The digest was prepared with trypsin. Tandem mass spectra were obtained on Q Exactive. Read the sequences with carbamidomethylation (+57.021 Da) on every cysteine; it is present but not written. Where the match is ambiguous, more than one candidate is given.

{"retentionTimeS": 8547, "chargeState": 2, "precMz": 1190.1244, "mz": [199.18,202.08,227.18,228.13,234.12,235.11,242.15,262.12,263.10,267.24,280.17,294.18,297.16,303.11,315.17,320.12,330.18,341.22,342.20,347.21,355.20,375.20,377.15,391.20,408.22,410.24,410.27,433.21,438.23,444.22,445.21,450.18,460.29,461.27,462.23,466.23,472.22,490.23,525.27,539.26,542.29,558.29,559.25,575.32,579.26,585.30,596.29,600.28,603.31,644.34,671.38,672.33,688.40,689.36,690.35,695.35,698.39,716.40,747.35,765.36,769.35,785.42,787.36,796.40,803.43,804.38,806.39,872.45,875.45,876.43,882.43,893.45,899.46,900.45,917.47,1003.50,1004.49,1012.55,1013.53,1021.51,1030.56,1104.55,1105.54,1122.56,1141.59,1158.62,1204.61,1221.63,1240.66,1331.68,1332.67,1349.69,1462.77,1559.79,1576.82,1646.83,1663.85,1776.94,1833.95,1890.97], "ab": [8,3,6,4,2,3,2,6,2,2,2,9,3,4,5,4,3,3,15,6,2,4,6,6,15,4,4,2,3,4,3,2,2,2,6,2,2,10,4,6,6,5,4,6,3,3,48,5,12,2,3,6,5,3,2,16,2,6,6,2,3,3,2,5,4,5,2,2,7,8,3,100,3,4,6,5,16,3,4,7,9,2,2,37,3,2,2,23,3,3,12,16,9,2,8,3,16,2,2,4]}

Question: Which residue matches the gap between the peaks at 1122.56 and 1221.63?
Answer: They sit 99.07 apart, and that matches valine (V) (residue mass 99.07).

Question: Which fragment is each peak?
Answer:
y_2 +FK: 294.18
y_3 +N: 408.22
y_4 +M: 539.26
y_5 +G: 596.29
y_6 +V: 695.35
y_7 +T: 796.40
y_8 +P: 893.45
y_9 +Q: 1021.51
y_10 +T: 1122.56
y_11 +V: 1221.63
y_12 +Q: 1349.69
y_13 +L: 1462.77
y_14 +N: 1576.82
y_15 +S: 1663.85
y_16 +L: 1776.94
y_17 +G: 1833.95
y_18 +G: 1890.97
b_2 +LL: 227.18
b_3 +D: 342.20
b_6 +FGG: 603.31
b_7 +L: 716.40
b_8 +S: 803.43
b_9 +N: 917.47
b_10 +L: 1030.56
b_11 +Q: 1158.62
y_3-NH3: 391.20
y_5-NH3: 579.26
y_8-H2O: 875.45
y_8-NH3: 876.43
y_9-H2O: 1003.50
y_9-NH3: 1004.49
y_10-H2O: 1104.55
y_10-NH3: 1105.54
y_11-NH3: 1204.61
y_12-H2O: 1331.68
y_12-NH3: 1332.67
y_14-NH3: 1559.79
y_15-NH3: 1646.83
b_6-H2O: 585.30
b_7-H2O: 698.39
b_8-H2O: 785.42
b_9-H2O: 899.46
b_9-NH3: 900.45
b_10-H2O: 1012.55
b_10-NH3: 1013.53
b_11-NH3: 1141.59
b_12-NH3: 1240.66
a_2: 199.18
a_6: 575.32
a_7: 688.40
internal SN: 202.08
internal NL: 228.13
internal NF-CO: 234.12
internal DF-CO: 235.11
internal LQ: 242.15
internal NF: 262.12
internal DF: 263.10
internal LSN-H2O: 297.16
internal GMN: 303.11
internal LSN: 315.17
internal DFG: 320.12
internal LQV: 341.22
internal PTVG: 355.20
internal FGGL: 375.20
internal DFGG: 377.15
internal LDFG: 433.21
internal GMNF: 450.18
internal PTVGMN: 600.28

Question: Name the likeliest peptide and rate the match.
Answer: LLDFGGLSNLQVTQPTVGMNFK - firm, 99%

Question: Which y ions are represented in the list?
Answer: y2, y3, y4, y5, y6, y7, y8, y9, y10, y11, y12, y13, y14, y15, y16, y17 and y18.

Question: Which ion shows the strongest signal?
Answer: m/z 893.45 corresponds to y_8, i.e. the last 8 residues (PTVGMNFK), charge 1+.

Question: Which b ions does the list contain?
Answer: b2, b3, b6, b7, b8, b9, b10 and b11.

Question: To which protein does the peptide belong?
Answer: Small ribosomal subunit protein eS17 (zgc:114188, A0A8P4KQ87), residues 108 to 129.